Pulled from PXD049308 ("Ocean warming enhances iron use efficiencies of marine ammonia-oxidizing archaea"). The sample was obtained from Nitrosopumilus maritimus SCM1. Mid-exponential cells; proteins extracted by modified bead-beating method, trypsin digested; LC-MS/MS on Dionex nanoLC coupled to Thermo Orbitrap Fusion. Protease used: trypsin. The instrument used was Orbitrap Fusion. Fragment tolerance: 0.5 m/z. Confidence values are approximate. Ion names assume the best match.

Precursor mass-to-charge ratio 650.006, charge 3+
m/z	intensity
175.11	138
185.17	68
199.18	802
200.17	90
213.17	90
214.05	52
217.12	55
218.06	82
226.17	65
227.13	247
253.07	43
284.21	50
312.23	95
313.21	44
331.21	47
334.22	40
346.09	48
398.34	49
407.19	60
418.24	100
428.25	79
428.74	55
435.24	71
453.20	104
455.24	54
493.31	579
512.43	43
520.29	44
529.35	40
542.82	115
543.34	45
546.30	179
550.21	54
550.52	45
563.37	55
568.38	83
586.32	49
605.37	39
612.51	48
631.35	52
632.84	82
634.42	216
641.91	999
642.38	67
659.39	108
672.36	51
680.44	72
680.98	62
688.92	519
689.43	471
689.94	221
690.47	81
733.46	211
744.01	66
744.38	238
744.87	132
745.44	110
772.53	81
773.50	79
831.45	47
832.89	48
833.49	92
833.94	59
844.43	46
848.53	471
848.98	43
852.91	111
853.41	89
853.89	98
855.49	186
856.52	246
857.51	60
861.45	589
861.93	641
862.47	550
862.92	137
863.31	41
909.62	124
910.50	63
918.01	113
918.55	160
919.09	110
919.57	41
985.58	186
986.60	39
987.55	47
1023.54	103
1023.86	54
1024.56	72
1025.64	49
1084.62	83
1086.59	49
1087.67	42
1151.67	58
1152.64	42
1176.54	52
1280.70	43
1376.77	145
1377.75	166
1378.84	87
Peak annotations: y1 (175.11), y3 (418.24), y4 (546.30), y5 (659.39), y6 (772.53), y7 (909.62), y8 (1023.54), y8(2+) (512.43), y9 (1151.67), y11 (1376.77), y11(2+) (688.92), y13(2+) (832.89), y14(2+) (861.45), y15(2+) (918.01), b2 (227.13), b3 (284.21), b9(2+) (520.29), b10 (1176.54), y5-NH3 (642.38), a2 (199.18), y7 isotope (910.50), y9 isotope (1152.64)
Likeliest peptide: IIGC(cam)QPQQNHLIQGWR
Match confidence: firm, 99%
PTMs: carbamidomethylation on C4
Formula: C85H134N28O23S
Share of listed intensity explained: 28%
Backbone bonds with an ion: 12 of 15
Protein: Pyridoxal-5'-phosphate-dependent protein beta subunit (Nmar_0670, A9A477)
Precursor neutral mass: 1946.996 Da